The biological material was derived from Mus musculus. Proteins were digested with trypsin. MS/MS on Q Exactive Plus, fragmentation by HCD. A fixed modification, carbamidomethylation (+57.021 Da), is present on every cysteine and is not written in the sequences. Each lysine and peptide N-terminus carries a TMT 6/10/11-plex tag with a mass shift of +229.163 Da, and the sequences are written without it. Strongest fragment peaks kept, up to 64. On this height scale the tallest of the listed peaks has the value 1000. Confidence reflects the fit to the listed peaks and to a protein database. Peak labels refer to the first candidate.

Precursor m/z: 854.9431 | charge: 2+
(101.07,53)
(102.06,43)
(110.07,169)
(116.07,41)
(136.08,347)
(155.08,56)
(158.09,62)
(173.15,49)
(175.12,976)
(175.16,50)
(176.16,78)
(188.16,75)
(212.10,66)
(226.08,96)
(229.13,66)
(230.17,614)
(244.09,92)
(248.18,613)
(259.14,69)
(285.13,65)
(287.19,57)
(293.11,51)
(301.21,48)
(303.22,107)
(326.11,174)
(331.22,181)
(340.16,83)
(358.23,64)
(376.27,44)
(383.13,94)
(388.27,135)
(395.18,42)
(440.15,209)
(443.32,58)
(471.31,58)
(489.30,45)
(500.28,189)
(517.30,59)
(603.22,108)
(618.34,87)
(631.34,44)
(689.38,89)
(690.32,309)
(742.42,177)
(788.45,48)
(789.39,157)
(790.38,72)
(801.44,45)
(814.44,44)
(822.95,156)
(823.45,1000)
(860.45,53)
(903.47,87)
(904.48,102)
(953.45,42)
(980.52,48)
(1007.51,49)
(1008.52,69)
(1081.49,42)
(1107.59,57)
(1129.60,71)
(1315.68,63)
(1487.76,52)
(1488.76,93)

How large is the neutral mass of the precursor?
1707.872 Da, calculated as (m/z − 1.00728) × 2.

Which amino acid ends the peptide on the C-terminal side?
Arginine, i.e. R.

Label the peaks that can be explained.
  175.12 y1 +R
  331.22 b1 +T
  517.30 b2 +W
  618.34 b3 +T
  689.38 b4 +A
  788.45 b5 +V
  903.47 b6 +D
  158.09 y1-NH3
  259.14 y2-NH3
  500.28 y4-NH3
  742.42 y7-CH4SO
  789.39 y7-NH3
  303.22 a1
  489.30 a2
  822.95 precursor-CH4SO 2+
  101.07 imm Q
  230.17 tag ion

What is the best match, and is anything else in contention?
TWTAVDM[Oxidation]AAQITR
ID confidence: 99%
Alternative assignments: none

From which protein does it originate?
H-2 class I histocompatibility antigen, Q7 alpha chain (H2-Q7, P14429), residues 153 to 165; number of other genes with the same peptide: 1.